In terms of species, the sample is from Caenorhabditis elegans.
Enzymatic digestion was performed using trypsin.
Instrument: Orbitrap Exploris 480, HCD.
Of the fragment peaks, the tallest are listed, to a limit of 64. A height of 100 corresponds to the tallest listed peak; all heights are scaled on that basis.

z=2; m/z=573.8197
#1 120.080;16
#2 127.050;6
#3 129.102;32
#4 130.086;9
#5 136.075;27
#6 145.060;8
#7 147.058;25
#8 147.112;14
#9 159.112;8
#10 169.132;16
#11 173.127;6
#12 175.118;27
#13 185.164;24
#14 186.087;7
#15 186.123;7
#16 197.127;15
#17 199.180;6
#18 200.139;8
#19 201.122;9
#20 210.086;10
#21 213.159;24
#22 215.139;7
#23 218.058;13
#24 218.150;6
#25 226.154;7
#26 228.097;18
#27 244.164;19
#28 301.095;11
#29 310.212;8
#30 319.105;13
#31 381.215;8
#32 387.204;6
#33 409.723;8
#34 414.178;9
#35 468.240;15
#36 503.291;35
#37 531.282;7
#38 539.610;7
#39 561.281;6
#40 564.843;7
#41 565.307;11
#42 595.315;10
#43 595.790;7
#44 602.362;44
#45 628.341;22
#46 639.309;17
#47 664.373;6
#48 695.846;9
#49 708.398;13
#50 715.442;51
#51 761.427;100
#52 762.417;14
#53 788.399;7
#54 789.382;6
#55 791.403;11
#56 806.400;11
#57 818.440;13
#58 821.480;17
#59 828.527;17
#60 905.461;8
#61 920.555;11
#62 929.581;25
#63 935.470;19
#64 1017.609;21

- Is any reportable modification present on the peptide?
  Yes. Modification entry: carbamidomethylation on C2.

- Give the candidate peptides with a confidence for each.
  GC[Carbamidomethyl]TIIVGTIGR (high)

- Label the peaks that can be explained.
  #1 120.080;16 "?"
#2 127.050;6 "?"
#3 129.102;32 "?"
#4 130.086;9 "?"
#5 136.075;27 "?"
#6 145.060;8 "?"
#7 147.058;25 "?"
#8 147.112;14 "?"
#9 159.112;8 "?"
#10 169.132;16 "?"
#11 173.127;6 "?"
#12 175.118;27 "y1"
#13 185.164;24 "?"
#14 186.087;7 "?"
#15 186.123;7 "?"
#16 197.127;15 "?"
#17 199.180;6 "?"
#18 200.139;8 "?"
#19 201.122;9 "?"
#20 210.086;10 "?"
#21 213.159;24 "?"
#22 215.139;7 "?"
#23 218.058;13 "b2"
#24 218.150;6 "?"
#25 226.154;7 "?"
#26 228.097;18 "?"
#27 244.164;19 "?"
#28 301.095;11 "b3-H2O"
#29 310.212;8 "?"
#30 319.105;13 "b3"
#31 381.215;8 "?"
#32 387.204;6 "?"
#33 409.723;8 "?"
#34 414.178;9 "b4-H2O"
#35 468.240;15 "?"
#36 503.291;35 "y5"
#37 531.282;7 "?"
#38 539.610;7 "?"
#39 561.281;6 "?"
#40 564.843;7 "?"
#41 565.307;11 "prec-NH3^2"
#42 595.315;10 "?"
#43 595.790;7 "?"
#44 602.362;44 "y6"
#45 628.341;22 "?"
#46 639.309;17 "?"
#47 664.373;6 "?"
#48 695.846;9 "?"
#49 708.398;13 "?"
#50 715.442;51 "y7"
#51 761.427;100 "?"
#52 762.417;14 "?"
#53 788.399;7 "?"
#54 789.382;6 "?"
#55 791.403;11 "?"
#56 806.400;11 "?"
#57 818.440;13 "?"
#58 821.480;17 "?"
#59 828.527;17 "y8"
#60 905.461;8 "?"
#61 920.555;11 "?"
#62 929.581;25 "y9"
#63 935.470;19 "?"
#64 1017.609;21 "?"

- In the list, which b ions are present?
  b2 and b3.

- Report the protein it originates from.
  ATP-dependent RNA helicase glh-3 (glh-3, O01836), residues 425 to 435.